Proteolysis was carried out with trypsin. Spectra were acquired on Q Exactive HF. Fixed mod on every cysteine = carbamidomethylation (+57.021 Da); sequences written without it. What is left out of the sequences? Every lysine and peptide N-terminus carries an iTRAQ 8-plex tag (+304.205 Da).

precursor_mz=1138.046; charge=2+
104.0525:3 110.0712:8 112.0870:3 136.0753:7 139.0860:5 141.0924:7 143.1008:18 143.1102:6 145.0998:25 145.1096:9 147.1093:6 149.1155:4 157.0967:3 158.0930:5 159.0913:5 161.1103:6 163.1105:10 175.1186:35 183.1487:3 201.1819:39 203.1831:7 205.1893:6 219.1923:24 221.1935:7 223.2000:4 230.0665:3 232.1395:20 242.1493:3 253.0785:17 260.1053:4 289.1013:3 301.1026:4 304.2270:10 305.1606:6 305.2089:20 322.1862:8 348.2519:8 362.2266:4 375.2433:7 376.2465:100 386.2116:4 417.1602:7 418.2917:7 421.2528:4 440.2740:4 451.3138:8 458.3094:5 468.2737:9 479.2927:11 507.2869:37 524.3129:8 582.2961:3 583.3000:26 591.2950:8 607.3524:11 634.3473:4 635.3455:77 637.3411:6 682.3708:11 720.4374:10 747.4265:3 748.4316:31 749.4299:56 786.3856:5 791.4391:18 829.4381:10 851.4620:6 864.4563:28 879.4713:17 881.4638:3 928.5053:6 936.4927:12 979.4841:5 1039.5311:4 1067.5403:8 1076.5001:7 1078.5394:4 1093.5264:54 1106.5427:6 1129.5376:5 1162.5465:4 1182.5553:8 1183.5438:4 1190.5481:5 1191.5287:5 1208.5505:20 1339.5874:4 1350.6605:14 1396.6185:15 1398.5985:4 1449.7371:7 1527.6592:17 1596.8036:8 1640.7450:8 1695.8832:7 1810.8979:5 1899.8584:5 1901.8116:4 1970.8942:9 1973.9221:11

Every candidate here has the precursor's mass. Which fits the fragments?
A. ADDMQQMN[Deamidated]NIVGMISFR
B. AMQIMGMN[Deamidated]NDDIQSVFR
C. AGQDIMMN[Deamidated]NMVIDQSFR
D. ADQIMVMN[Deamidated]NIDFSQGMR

Chosen: B (AMQIMGMN[Deamidated]NDDIQSVFR).

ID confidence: 99%
Marked peaks: 175.1186 (y1), 322.1862 (y2), 421.2528 (y3), 749.4299 (y6), 864.4563 (y7), 979.4841 (y8), 1093.5264 (y9), 1208.5505 (y10), 1339.5874 (y11), 1396.6185 (y12), 1527.6592 (y13), 1640.7450 (y14), 1899.8584 (y16), 376.2465 (b1), 507.2869 (b2), 635.3455 (b3), 748.4316 (b4), 879.4713 (b5), 936.4927 (b6), 1067.5403 (b7), 1182.5553 (b8), 158.0930 (y1-NH3), 305.1606 (y2-NH3), 1076.5001 (y9-NH3), 1190.5481 (y10-H2O), 1191.5287 (y10-NH3), 348.2519 (a1), 479.2927 (a2), 607.3524 (a3), 720.4374 (a4), 1039.5311 (a7), 1129.5376 (precursor-NH3++), 242.1493 (int. QI), 260.1053 (int. MQ), 104.0525 (imm M), 112.0870 (imm R-NH3)